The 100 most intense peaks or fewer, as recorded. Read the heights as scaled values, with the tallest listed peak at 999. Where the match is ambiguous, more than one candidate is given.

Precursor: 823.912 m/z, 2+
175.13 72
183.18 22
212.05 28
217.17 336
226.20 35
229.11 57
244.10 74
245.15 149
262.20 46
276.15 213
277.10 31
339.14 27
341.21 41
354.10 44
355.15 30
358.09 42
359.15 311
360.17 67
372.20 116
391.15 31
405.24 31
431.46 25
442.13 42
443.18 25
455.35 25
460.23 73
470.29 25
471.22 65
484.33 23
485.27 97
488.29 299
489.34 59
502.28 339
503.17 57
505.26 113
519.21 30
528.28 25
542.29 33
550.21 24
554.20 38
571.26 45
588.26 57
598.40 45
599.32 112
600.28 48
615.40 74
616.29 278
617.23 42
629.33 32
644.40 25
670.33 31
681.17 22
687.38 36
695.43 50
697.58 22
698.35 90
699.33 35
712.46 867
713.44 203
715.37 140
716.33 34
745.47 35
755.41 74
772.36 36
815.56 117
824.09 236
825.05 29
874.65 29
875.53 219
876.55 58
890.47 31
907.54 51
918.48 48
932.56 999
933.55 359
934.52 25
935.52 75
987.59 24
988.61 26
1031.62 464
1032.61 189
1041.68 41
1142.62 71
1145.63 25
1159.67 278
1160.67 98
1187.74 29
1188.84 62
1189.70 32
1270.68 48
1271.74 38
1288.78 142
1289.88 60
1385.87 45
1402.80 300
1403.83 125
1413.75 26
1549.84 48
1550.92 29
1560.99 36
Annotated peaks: 175.13 (y1 +R) | 276.15 (y2 +T) | 405.24 (y3 +E) | 502.28 (y4 +P) | 615.40 (y5 +L) | 712.46 (y6 +P) | 875.53 (y7 +Y) | 932.56 (y8 +G) | 1031.62 (y9 +V) | 1159.67 (y10 +Q) | 1288.78 (y11 +E) | 1402.80 (y12 +N) | 1549.84 (y13 +F) | 245.15 (b2 +PF) | 359.15 (b3 +N) | 488.29 (b4 +E) | 616.29 (b5 +Q) | 715.37 (b6 +V) | 772.36 (b7 +G) | 935.52 (b8 +Y) | 1145.63 (b10 +PL) | 484.33 (y4-H2O) | 485.27 (y4-NH3) | 695.43 (y6-NH3) | 1142.62 (y10-NH3) | 1270.68 (y11-H2O) | 341.21 (b3-H2O) | 470.29 (b4-H2O) | 471.22 (b4-NH3) | 599.32 (b5-NH3) | 698.35 (b6-NH3) | 755.41 (b7-NH3) | 918.48 (b8-NH3) | 217.17 (a2) | 460.23 (a4) | 588.26 (a5) | 687.38 (a6) | 360.17 (b3 isotope) | 489.34 (b4 isotope) | 503.17 (y4 isotope) | 600.28 (b5-NH3 isotope) | 617.23 (b5 isotope) | 699.33 (b6-NH3 isotope) | 713.44 (y6 isotope) | 716.33 (b6 isotope) | 876.55 (y7 isotope) | 933.55 (y8 isotope) | 1160.67 (y10 isotope) | 1289.88 (y11 isotope) | 1403.83 (y12 isotope) | 1550.92 (y13 isotope)
Possible identities:
1) PFNEQVGYPLPETR 0.99
Molecular formula: C75H111N19O23; Intensity explained: 77%; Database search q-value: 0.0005; From protein: Zn-dependent hydrolase of the beta-lactamase fold protein (Ccel_1093, B8HZV2); Specificity: one end was not made by the enzyme; Stretches of unproven order: none

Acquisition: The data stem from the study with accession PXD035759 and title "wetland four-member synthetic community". Experimental condition: organism: Ruminiclostridium cellulolyticum + Desulfovibrio vulgaris + Methanospirillum hungatei + Methanosaeta concilii; strain: H10 + Hildenborough + JF-1 + GP6; material: cells (quad-culture cell pellet); medium: modified VM medium with 10 g/L cellulose. The digest was prepared with trypsin. Mass spectrometer LTQ Orbitrap Elite, fragmentation HCD. Fragment tolerance: 0.5 m/z.